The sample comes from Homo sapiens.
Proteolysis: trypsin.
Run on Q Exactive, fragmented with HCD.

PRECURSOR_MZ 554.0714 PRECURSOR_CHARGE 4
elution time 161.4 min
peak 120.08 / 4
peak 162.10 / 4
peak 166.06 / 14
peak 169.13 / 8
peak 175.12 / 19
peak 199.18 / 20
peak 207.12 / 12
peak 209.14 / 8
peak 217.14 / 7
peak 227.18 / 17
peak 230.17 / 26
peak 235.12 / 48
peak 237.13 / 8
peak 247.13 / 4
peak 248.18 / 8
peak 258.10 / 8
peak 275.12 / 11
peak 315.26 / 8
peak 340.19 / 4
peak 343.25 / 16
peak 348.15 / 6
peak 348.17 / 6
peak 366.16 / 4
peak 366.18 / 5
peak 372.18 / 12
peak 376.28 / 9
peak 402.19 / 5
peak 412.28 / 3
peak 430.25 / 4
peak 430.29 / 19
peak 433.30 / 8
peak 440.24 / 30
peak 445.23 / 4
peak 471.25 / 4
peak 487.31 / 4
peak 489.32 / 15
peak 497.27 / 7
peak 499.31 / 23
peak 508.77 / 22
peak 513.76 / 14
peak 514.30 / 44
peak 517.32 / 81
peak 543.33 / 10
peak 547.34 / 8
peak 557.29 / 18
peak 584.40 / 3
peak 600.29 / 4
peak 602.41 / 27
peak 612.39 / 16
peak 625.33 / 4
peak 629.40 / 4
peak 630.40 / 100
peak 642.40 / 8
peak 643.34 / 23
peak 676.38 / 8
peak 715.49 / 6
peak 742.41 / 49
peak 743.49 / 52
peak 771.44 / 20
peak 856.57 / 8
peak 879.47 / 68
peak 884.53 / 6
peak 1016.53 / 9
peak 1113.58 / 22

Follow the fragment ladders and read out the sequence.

The precursor m/z of 554.0714 at charge 4+ translates to a neutral mass of 2212.256 Da.

y series | from C-terminus | start H2O + H+ (19.018):
y1 175.12: +156.10 = R
y? 514.30: +339.18 = a stretch of undetermined residues
y? 643.34: +129.04 = E
y? 742.41: +99.07 = V
y? 879.47: +137.06 = H
y? 1016.53: +137.06 = H
y? 1113.58: +97.05 = P
From the end of the y ladder to the whole peptide (MH+): 1099.68 = a stretch of undetermined residues

We read the b series from the N-terminus, starting from a proton (1.007):
b1 343.25: +342.24 = L/I with the terminal +229.16
b2 430.29: +87.04 = S
b3 517.32: +87.03 = S
b4 630.40: +113.08 = L/I
b5 743.49: +113.09 = L/I
b6 856.57: +113.08 = L/I

b 856.57 plus y 1113.58 differs from the neutral mass plus two protons by 244.12 = perhaps F + P, or L/I + M (order unknown)

That gives [TMT6plex]-LSSLLL<gap 244.12>PHHVE<gap 339.18>R; these steps do not settle the rest. Each L may be isoleucine.

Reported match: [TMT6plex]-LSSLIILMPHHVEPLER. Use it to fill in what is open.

244.12: LM, 244.125 by calculation
339.18: PLE, 339.179 by calculation
Peptide mass: 2212.260 Da (calculated).

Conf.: confident, 99%
Ions assigned: y1 = 175.12 | int LI-CO = 199.18 | int PH-CO = 207.12 | int HV-CO = 209.14 | int LI = 227.18 | tag ion = 230.17 | int PH = 235.12 | int HV = 237.13 | int HH-CO = 247.13 | int HH = 275.12 | a1 = 315.26 | int EPL = 340.19 | b1 = 343.25 | int HVE-H2O = 348.17 | int MPH = 366.16 | int HVE = 366.18 | int PHH = 372.18 | b2-H2O = 412.28 | b2 = 430.29 | y7^2 = 440.24 | int PHHV = 471.25 | a3 = 489.32 | y4-NH3 = 497.27 | b3-H2O = 499.31 | y8^2 = 508.77 | y4 = 514.30 | b3 = 517.32 | y9^2 = 557.29 | int PHHVE = 600.29 | a4 = 602.41 | b4-H2O = 612.39 | y5-H2O = 625.33 | b4 = 630.40 | y5 = 643.34 | a5 = 715.49 | y6 = 742.41 | b5 = 743.49 | b6 = 856.57 | y7 = 879.47 | y8 = 1016.53 | y9 = 1113.58